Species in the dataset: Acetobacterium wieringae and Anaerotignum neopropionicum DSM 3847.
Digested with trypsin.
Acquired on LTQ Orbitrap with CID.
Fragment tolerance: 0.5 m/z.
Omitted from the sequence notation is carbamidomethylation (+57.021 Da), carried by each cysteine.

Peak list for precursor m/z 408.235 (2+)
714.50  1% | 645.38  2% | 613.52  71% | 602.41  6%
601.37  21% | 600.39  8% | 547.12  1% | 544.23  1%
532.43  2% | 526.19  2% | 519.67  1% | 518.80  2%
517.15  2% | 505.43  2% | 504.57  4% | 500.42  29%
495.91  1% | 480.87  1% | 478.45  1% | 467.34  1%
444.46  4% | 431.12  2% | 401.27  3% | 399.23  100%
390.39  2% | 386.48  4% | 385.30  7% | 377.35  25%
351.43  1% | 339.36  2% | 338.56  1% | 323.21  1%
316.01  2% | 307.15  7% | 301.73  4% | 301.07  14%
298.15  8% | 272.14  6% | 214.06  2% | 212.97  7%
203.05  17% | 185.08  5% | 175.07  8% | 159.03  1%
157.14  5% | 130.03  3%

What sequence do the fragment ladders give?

The precursor has m/z 408.235 and charge 2+, which gives a neutral mass of 814.455 Da.

In the y series, reading runs from the C-terminus and begins at water plus a proton (19.018):
y2 272.14: +253.12 = a gap, perhaps P + R
y3 385.30: +113.16 = L/I
y4 500.42: +115.12 = D
y5 613.52: +113.10 = L/I
From the last y ion up to MH+: 201.94 = a gap, perhaps A + M, or D + S, or T + T

Partial sequence: <gap 201.94>LDL<gap 253.12>. Leu and Ile weigh the same, so both are written L.

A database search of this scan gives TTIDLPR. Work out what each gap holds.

TT accounts for the 201.94 gap (calc. 202.095).
PR accounts for the 253.12 gap (calc. 253.154).
Total: 814.455 Da calculated, 814.455 Da from the precursor.

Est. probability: 0.99
Fragment ions: y1-H2O at 157.14 | y1 or a2 at 175.07 | b2-H2O at 185.08 | b2 at 203.05 | y2 at 272.14 | b3-H2O at 298.15 | y5++ at 307.15 | y3 at 385.30 | precursor-H2O++ at 399.23 | y4 at 500.42 | b5-H2O at 526.19 | y5 at 613.52